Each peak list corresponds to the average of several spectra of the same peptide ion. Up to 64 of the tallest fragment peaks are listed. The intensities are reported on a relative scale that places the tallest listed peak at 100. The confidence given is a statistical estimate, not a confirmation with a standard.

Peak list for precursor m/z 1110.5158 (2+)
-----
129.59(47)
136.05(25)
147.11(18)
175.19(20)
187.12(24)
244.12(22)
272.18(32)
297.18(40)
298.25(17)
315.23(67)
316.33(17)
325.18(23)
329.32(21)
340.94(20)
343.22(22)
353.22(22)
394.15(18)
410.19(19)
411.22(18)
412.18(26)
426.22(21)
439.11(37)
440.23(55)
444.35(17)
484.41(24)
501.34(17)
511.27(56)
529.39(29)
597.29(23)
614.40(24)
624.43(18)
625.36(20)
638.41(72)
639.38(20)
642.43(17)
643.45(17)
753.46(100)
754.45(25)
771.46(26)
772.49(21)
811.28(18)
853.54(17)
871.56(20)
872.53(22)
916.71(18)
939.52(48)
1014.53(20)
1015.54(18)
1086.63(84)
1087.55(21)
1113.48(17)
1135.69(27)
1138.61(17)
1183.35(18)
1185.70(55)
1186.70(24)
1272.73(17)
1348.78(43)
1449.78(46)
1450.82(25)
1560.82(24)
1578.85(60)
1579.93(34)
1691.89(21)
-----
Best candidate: EGGVDAIETYVFWN[+0.9840]GHEPAK
Match confidence: 0.99
Molecular formula: C101H142N24O33
Monoisotopic mass: 2219.0171 Da
Share of listed intensity explained: 64%
Backbone bonds with an ion: 15 of 19
Residues the ladder does not order: E1-G2, D5-A6, G15-H16, P18-A19
Peak annotations:
m/z 147.11: y1
m/z 315.23: y3
m/z 444.35: y4
m/z 638.41: y6
m/z 753.46: y7
m/z 939.52: y8
m/z 1086.63: y9
m/z 1185.70: y10
m/z 1348.78: y11
m/z 1449.78: y12
m/z 1578.85: y13
m/z 1691.89: y14
m/z 187.12: b2
m/z 244.12: b3
m/z 343.22: b4
m/z 529.39: b6
m/z 642.43: b7
m/z 771.46: b8
m/z 872.53: b9
m/z 1560.82: y13-18
m/z 325.18: b4-18
m/z 440.23: b5-18
m/z 511.27: b6-18
m/z 624.43: b7-18
m/z 625.36: b7-17
m/z 501.34: a6
m/z 614.40: a7
m/z 136.05: imm Y
m/z 639.38: y6 M+1
m/z 754.45: y7 M+1
m/z 1087.55: y9 M+1
m/z 1186.70: y10 M+1
m/z 1450.82: y12 M+1
m/z 1579.93: y13 M+1

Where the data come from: The sample was sourced from Zea mays. Ions fragmented via HCD. Fragment m/z values are accurate only to about 0.5.